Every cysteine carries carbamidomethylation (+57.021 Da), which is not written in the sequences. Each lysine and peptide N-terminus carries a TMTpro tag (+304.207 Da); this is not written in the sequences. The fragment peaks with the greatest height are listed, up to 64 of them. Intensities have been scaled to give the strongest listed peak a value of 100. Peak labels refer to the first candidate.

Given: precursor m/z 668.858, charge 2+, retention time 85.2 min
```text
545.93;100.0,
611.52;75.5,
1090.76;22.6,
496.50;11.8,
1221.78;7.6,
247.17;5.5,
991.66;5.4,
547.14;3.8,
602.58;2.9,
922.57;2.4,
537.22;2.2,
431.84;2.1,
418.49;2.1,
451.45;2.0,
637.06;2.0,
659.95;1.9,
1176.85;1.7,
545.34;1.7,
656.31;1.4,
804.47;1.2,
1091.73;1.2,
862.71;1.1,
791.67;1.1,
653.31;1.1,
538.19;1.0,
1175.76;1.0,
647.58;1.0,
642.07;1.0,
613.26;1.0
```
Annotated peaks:
m/z 247.17: y2
m/z 418.49: b1
m/z 496.50: b7++
m/z 791.67: b5
m/z 862.71: b6
m/z 991.66: b7
m/z 1090.76: b8
m/z 1091.73: b8 iso1
m/z 1221.78: b9
Likeliest peptide: ITGTNAEVMP [0.99]
Modified residues: only the fixed ones; Monoisotopic mass: 1335.7029 Da; Intensity explained: 22%; Specificity: one end was not made by the enzyme

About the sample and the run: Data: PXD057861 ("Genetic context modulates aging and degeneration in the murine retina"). The sample was obtained from Mus musculus. Digestion was done with trypsin. Instrument used: Orbitrap Eclipse. Fragmentation used: CID. MS2 resolution: low (0.5 m/z tolerance).